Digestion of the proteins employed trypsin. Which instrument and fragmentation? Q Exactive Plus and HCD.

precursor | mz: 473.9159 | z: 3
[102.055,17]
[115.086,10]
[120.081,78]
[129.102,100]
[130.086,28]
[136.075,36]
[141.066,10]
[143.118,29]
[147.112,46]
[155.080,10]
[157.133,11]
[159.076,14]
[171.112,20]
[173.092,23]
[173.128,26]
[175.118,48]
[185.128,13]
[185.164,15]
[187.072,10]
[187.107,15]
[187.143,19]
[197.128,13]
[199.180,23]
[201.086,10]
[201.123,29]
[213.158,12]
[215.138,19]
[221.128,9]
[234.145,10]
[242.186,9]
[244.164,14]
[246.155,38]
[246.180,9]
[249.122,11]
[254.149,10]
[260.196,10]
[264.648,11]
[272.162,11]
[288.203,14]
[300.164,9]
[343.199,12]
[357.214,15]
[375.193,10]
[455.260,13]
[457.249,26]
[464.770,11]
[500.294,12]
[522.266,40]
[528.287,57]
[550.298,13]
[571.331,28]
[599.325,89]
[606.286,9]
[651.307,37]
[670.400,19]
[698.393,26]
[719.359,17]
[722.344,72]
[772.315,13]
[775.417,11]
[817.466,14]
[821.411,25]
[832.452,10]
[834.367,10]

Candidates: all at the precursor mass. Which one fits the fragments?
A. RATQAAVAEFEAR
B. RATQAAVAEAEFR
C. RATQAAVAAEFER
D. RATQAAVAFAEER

Answer: A (RATQAAVAEFEAR). Ion matches (b and y): 13 for A, 11 for B, 10 for C and 10 for D.

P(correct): 99%
Peak labels: 102.055 immonium E; 120.081 immonium F; 175.118 y1; 246.155 y2; 264.648 b5^2; 300.164 b6^2; 375.193 y3; 457.249 b4; 500.294 a5; 522.266 y4; 528.287 b5; 571.331 a6; 599.325 b6; 651.307 y5; 670.400 a7; 698.393 b7; 722.344 y6; 821.411 y7